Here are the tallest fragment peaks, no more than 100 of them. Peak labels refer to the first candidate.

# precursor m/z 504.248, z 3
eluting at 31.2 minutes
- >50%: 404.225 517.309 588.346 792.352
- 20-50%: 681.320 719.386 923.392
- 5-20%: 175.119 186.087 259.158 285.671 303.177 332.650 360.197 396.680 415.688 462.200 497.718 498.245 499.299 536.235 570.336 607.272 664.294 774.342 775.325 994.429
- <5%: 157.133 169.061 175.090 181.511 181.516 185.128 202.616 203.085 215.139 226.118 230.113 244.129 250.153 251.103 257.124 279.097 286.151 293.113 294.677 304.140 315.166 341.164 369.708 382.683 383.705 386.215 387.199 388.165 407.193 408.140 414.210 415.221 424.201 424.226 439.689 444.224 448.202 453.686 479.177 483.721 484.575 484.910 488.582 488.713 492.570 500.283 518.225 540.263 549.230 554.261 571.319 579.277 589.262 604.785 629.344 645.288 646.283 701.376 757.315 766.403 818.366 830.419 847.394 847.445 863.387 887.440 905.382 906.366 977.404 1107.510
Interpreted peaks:
- internal AL-CO, 157.133
- internal MA-CO, 175.090
- y1, 175.119
- internal AL, 185.128
- internal GQ, 186.087
- y3++, 202.616
- internal MA, 203.085
- internal LT, 215.139
- b2-H2O, 226.118
- internal TQ, 230.113
- b2, 244.129
- y4-H2O++, 250.153
- internal DY-CO, 251.103
- internal AGQ, 257.124
- y4++, 259.158
- internal DY, 279.097
- y5-H2O++, 285.671
- y2-NH3, 286.151
- internal YE, 293.113
- y5++, 294.677
- y2, 303.177
- b5++, 304.140
- b6++, 332.650
- y6++, 360.197
- y3-H2O, 386.215
- y3-NH3, 387.199
- b7-NH3++, 388.165
- b7++, 396.680
- y3, 404.225
- b3, 407.193
- internal DYE, 408.140
- y7-H2O++, 415.221
- y7++, 424.226
- y8-NH3++, 444.224
- b8-NH3++, 453.686
- b8++, 462.200
- internal DYEA, 479.177
- b9-H2O++, 488.713
- b9++, 497.718
- precursor-H2O+++, 498.245
- y4-H2O, 499.299
- y4-NH3, 500.283
- y4, 517.309
- b4-H2O, 518.225
- b4, 536.235
- b10++, 554.261
- y5-H2O, 570.336
- y5-NH3, 571.319
- a5, 579.277
- y5, 588.346
- b5-H2O, 589.262
- b11++, 604.785
- b5, 607.272
- b6-H2O, 646.283
- b6, 664.294
- y6-H2O, 701.376
- y6, 719.386
- b7-H2O, 774.342
- b7-NH3, 775.325
- b7, 792.352
- y7-NH3, 830.419
- y7, 847.445
- y8-NH3, 887.440
- b8-H2O, 905.382
- b8-NH3, 906.366
- b8, 923.392
- b9-NH3, 977.404
- b9, 994.429
- b10, 1107.510
Candidate peptides:
1. KDYEAGQMALTQR: near certain, 99%
Chemical formula: C63H103N19O22S; Intensity explained: 90%; Measured neutral mass: 1509.722 Da; Residues the ladder does not order: K1-D2

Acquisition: Sample from Chlamydomonas reinhardtii. Sample details: strain: CC-4422 (dhc1b-3, mt+); genotype: dhc1b-3 temperature-sensitive dynein-2 heavy chain mutant; material: cilia; treatment: 34 °C for 10 hours, in situ DSSO cross-linking; medium: Tris-acetate-phosphate (TAP); extract: DSSO cross-linked peptides, size exclusion chromatography fraction; fraction: SEC B12. The protease used was trypsin. MS instrument: Orbitrap Eclipse.